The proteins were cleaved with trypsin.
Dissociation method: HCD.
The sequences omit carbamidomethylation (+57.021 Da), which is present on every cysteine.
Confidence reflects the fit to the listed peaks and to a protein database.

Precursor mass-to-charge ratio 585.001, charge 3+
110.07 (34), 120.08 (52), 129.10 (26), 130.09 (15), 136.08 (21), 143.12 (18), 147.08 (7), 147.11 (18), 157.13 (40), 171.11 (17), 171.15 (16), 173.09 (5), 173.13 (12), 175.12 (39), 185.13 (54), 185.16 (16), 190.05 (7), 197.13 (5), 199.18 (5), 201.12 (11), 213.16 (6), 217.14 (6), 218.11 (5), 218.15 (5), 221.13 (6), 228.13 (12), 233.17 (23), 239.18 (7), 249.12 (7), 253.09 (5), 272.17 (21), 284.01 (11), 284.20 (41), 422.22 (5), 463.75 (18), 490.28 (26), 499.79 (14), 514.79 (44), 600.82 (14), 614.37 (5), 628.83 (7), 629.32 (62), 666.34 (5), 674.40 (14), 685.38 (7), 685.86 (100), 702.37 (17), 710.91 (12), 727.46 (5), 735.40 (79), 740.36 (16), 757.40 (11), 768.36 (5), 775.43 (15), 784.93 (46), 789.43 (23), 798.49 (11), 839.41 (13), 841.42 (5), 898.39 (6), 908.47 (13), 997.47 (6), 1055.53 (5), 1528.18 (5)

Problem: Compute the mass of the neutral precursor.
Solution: 1751.981 Da = 3 × (m/z − 1.00728).

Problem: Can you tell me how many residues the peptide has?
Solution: Number of residues: 17.

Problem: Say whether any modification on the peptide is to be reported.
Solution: None to report.

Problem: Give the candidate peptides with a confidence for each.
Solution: {"ALVVIGGDGLRPDMALR": 0.99}

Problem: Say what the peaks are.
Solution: 143.12 int(IG-CO); 157.13 a2; 171.11 int(IG); 175.12 y1; 185.13 b2; 185.16 int(LV-CO); 213.16 int(LV); 228.13 int(IGG); 284.20 b3; 490.28 y4; 514.79 y9 2+; 600.82 y11 2+; 629.32 y12 2+; 685.86 y13 2+; 702.37 y6; 735.40 y14 2+; 784.93 y15 2+

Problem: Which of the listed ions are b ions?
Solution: b2 and b3.

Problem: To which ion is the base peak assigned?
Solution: Ion: y13 2+. m/z: 685.86. Corresponds to the last 13 residues (IGGDGLRPDMALR), charge 2+.

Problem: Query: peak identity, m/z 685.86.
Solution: Assignment for m/z 685.86: y13 2+, i.e. the last 13 residues (IGGDGLRPDMALR), charge 2+.